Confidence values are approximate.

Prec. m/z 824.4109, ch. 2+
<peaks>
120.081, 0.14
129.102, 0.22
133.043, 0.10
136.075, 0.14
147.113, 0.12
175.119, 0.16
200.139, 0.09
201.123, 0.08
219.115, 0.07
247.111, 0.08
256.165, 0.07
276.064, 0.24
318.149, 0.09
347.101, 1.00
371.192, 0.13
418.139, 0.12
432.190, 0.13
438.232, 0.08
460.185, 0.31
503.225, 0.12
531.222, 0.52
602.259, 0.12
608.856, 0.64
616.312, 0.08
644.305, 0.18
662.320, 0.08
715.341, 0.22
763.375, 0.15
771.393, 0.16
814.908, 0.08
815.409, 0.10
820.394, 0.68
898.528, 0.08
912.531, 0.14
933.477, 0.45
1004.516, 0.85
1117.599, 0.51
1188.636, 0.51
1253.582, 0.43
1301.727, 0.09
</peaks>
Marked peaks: 129.102 = y1-H2O, 133.043 = a1, 136.075 = immonium Y, 147.113 = y1, 256.165 = ALA internal, 276.064 = b2, 347.101 = b3, 371.192 = DALA internal, 432.190 = a4, 438.232 = y4, 460.185 = b4, 503.225 = a5, 531.222 = b5, 616.312 = a6, 644.305 = b6, 662.320 = y6, 715.341 = b7, 763.375 = y7, 815.409 = p-H2O²⁺, 820.394 = y8, 933.477 = y9, 1004.516 = y10, 1117.599 = y11, 1188.636 = y12, 1301.727 = y13
Proposed sequence: C(+57.02)DALAIAIGTSHGAYK (0.99)
Modified residues: carbamidomethylation on C1 | Chemical formula: C71H114N20O23S | Mass error: -0.8 ppm | Matched intensity: 74% | Measured neutral mass: 1646.807 Da

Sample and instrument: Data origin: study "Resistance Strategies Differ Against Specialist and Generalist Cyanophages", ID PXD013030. The sample: organism: Synechococcus; treatment: cyanophage infection. Digestion of the proteins employed trypsin. The fragmentation method was HCD, and the measurements were made on Q Exactive.